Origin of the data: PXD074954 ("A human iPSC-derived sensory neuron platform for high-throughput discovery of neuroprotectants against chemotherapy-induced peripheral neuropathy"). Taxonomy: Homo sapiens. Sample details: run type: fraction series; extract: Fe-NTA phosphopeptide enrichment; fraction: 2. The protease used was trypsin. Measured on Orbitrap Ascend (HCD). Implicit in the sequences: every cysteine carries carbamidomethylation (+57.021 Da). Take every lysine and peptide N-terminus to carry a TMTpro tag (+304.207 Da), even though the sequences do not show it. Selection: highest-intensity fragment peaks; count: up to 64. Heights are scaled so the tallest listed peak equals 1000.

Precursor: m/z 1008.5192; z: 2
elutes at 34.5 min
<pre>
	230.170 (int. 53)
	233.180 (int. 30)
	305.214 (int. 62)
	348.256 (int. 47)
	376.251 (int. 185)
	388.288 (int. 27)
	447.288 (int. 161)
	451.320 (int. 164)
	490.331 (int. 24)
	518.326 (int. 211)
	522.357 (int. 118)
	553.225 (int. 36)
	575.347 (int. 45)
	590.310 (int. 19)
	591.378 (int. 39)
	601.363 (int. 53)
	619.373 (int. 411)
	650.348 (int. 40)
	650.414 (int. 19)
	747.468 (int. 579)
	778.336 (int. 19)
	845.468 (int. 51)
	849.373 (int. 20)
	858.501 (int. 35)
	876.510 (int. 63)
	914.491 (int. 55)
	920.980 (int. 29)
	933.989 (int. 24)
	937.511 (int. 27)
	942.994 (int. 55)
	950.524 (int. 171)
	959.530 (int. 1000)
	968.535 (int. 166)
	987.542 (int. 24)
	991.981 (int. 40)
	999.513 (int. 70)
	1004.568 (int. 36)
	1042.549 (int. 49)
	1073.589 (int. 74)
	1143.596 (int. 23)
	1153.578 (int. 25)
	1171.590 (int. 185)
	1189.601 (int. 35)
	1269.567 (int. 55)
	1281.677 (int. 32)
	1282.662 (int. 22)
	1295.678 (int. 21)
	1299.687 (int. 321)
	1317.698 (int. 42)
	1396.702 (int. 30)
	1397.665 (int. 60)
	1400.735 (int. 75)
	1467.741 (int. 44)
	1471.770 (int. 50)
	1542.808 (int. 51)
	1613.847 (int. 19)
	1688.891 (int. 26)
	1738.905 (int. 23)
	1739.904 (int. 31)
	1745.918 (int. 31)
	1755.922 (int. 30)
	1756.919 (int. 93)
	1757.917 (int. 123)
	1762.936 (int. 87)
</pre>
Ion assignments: {"451.320": "y1 +K", "522.357": "y2 +A", "650.414": "y3 +Q", "747.468": "y4 +P", "876.510": "y5 +E", "1004.568": "y6 +Q", "1397.665": "y9 +PES[Phospho]", "376.251": "b1 +A", "447.288": "b2 +A", "518.326": "b3 +A", "619.373": "b4 +T", "845.468": "b6 +PE", "1269.567": "b9 +S[Phospho]QE", "858.501": "y5-H2O", "987.542": "y6-NH3", "1073.589": "y7-H3PO4", "1299.687": "y9-H3PO4", "650.348": "y9-H3PO4++", "1400.735": "y10-H3PO4", "1471.770": "y11-H3PO4", "1542.808": "y12-H3PO4", "601.363": "b4-H2O", "914.491": "b7-H3PO4", "1042.549": "b8-H3PO4", "1396.702": "b11-H3PO4", "1467.741": "b12-H3PO4", "348.256": "a1", "490.331": "a3", "591.378": "a4", "959.530": "parent-H3PO4++", "999.513": "parent-H2O++", "305.214": "cleaved tag"}
Sequence: AAATPES[Phospho]QEPQAK
Match confidence: very strong, 99%
Precursor error: +0.8 ppm
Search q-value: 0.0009
Organism: Homo sapiens
Order not shown by the fragments: P5-E6